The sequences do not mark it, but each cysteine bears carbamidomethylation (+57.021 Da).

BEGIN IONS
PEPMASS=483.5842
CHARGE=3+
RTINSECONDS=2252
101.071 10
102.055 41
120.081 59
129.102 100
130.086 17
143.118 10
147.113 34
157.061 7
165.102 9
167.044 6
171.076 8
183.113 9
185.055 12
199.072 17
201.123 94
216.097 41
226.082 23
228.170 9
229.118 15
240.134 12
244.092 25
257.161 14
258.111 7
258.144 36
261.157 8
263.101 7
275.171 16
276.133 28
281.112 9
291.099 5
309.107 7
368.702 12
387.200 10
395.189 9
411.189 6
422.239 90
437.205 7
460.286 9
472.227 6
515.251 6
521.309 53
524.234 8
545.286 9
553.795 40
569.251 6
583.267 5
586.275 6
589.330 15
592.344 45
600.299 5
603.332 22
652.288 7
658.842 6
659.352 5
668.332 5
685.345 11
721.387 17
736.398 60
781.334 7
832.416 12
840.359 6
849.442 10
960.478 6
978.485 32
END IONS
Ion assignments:
m/z 147.11: y_1
m/z 275.17: y_2
m/z 422.24: y_3
m/z 521.31: y_4
m/z 261.16: y_4^2
m/z 592.34: y_5
m/z 721.39: y_6
m/z 849.44: y_7
m/z 978.49: y_8
m/z 553.80: y_9^2
m/z 603.33: y_10^2
m/z 244.09: b_2
m/z 600.30: b_5
m/z 129.10: y_1-H2O
m/z 130.09: y_1-NH3
m/z 257.16: y_2-H2O
m/z 258.14: y_2-NH3
m/z 832.42: y_7-NH3
m/z 960.48: y_8-H2O
m/z 545.29: y_9-NH3^2
m/z 658.84: y_11-H2O^2
m/z 226.08: b_2-H2O
m/z 583.27: b_5-NH3
m/z 216.10: a_2
m/z 201.12: internal-EV-CO
m/z 228.17: internal-VK
m/z 229.12: internal-EV
m/z 276.13: internal-FQ
m/z 101.07: imm(Q)
m/z 102.06: imm(E)
m/z 120.08: imm(F)
Sequences that fit: {"NEVKEQEAVFQK": "99%"}
PTMs: none
Monoisotopic mass: 1447.7307 Da
Precursor error: +0.0 ppm
Matched intensity: 74%
Cleavages seen: 10 of 11
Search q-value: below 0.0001
Organism: Bacillus atrophaeus
Residues whose order the peaks leave open: N1-E2

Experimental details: Sample: Bacillus atrophaeus ATCC 9372. Experimental condition: strain: ATCC 9372; material: spores; extract: SDS-PAGE single band, trypsin digest. Digestion of the proteins employed trypsin. These spectra were measured on Q Exactive HF.